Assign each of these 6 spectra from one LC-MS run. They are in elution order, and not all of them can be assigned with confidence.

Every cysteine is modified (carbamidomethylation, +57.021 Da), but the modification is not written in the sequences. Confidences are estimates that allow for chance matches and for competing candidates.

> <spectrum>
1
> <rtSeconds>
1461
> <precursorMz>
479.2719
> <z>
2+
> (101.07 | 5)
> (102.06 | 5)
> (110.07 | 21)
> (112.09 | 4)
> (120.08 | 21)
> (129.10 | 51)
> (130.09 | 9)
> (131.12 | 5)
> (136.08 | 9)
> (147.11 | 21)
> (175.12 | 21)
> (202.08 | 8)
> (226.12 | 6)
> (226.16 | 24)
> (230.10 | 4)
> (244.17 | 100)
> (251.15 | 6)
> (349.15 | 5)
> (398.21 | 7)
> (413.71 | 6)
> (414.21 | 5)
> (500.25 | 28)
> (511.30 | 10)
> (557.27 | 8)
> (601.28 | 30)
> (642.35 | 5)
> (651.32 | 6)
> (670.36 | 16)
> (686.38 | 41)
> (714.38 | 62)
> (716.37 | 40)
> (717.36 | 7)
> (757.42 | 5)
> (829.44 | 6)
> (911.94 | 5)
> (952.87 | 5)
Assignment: KPQRGM(ox)PK, probability 0.50; or KKEAGEAPK, probability 0.20
The evidence is split between these peptides.
Ions assigned, taking the likeliest candidate: 244.17 -> y2+ | 714.38 -> b6+ | 129.10 -> y1-H2O+ | 686.38 -> a6+ | 226.16 -> b2+ | 147.11 -> y1+ | 130.09 -> y1-NH3+ | 829.44 -> y7+ | 101.07 -> Imm-Q | 112.09 -> Imm-R-NH3

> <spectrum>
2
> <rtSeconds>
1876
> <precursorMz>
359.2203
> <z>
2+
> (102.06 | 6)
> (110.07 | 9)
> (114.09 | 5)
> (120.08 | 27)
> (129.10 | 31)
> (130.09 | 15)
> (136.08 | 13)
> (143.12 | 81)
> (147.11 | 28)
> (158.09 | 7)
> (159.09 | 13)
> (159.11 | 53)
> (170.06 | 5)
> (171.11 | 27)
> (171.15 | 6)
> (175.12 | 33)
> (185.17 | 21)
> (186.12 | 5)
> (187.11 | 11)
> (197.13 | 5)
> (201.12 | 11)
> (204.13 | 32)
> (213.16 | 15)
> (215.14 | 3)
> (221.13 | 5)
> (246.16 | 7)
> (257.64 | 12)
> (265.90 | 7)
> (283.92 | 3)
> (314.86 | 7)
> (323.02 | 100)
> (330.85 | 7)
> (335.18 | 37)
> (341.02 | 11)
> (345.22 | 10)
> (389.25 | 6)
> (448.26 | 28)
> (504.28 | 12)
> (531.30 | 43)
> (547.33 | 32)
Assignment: AVVLMGK, probability 0.90
Mods: none
Molecular formula: C32H60N8O8S
Precursor mass error: +0.8 ppm
Protein match: Large ribosomal subunit protein uL10 (RPLP0, P05388)
Order taken from the database: A1-V2
Ions assigned: 143.12 -> a2+ | 335.18 -> y3+ | 547.33 -> y5+ | 204.13 -> y2+ | 129.10 -> y1-H2O+ | 147.11 -> y1+ | 448.26 -> y4+ | 171.11 -> b2+ | 130.09 -> y1-NH3+ | 187.11 -> y2-NH3+ | 186.12 -> y2-H2O+

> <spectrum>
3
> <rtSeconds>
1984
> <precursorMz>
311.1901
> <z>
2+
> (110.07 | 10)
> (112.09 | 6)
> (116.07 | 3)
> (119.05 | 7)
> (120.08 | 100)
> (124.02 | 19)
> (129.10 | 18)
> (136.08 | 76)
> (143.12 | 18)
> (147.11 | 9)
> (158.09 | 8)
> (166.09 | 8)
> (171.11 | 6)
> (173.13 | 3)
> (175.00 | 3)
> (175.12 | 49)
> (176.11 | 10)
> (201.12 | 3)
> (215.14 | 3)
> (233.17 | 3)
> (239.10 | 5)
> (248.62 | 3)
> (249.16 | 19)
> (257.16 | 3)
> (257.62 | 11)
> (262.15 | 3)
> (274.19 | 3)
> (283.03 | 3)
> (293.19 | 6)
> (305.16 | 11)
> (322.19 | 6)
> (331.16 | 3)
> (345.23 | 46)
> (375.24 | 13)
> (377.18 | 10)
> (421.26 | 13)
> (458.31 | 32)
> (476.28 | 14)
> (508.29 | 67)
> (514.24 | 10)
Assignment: unidentified

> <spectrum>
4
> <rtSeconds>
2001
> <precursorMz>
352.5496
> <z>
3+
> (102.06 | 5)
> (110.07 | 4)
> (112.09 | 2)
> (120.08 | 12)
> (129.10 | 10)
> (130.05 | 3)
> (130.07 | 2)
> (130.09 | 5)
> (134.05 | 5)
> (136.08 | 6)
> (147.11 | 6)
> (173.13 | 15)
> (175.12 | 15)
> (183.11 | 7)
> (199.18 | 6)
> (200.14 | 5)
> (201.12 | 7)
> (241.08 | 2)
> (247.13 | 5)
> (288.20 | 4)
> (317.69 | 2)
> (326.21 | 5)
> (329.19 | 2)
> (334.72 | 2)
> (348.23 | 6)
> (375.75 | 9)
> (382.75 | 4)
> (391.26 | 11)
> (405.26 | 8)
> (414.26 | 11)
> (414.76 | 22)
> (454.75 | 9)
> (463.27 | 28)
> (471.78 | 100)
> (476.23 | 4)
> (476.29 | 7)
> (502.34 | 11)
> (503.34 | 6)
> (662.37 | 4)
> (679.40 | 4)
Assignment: no peptide assigned

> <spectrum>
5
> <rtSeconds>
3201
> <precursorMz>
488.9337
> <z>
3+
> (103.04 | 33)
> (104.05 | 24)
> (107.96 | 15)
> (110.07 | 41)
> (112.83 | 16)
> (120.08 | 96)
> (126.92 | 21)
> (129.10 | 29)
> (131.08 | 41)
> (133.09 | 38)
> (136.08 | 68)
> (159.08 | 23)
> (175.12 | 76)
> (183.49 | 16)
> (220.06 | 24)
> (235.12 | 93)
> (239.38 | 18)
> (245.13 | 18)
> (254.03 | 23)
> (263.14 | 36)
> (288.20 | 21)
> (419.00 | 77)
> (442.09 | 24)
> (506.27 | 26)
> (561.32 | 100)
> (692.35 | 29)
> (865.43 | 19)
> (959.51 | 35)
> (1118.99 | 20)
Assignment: SAPHLPGLMCLLR, probability 0.90
Mods: only the fixed ones
Molecular formula: C64H109N19O16S2
Precursor mass error: +3.5 ppm
Protein match: Proline-, glutamic acid- and leucine-rich protein 1 (PELP1, Q8IZL8)
Order taken from the database: S1-A2, P3-L5, P6-L8, C10-L11
Ions assigned: 561.32 -> y4+ | 175.12 -> y1+ | 110.07 -> Imm-H | 131.08 -> a2+ | 959.51 -> y8+ | 692.35 -> y5+ | 506.27 -> b5+ | 104.05 -> Imm-M | 159.08 -> b2+ | 288.20 -> y2+

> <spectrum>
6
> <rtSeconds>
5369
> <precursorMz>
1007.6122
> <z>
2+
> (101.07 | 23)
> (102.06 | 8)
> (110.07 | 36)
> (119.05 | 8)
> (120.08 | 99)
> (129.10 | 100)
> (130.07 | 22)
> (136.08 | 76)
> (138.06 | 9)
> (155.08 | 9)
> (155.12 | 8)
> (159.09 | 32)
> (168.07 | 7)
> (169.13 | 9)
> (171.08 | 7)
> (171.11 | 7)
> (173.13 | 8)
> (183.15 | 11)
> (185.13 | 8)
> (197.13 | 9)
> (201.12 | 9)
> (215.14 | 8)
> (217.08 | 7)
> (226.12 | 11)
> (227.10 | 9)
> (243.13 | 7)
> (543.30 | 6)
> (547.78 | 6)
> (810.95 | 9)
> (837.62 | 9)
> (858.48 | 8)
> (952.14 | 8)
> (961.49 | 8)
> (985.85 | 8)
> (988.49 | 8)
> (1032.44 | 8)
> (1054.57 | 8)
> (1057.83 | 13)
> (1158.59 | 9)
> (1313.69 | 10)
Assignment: not identified

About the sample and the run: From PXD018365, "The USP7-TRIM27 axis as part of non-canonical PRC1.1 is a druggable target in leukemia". Sample organism: Homo sapiens. Sample conditions: strain: K562; genotype: expressing GFP-RING1B; treatment: vehicle (DMSO); extract: GFP-Trap pull-down. Digestion of the proteins employed trypsin. Recorded with HCD fragmentation (instrument: Q Exactive).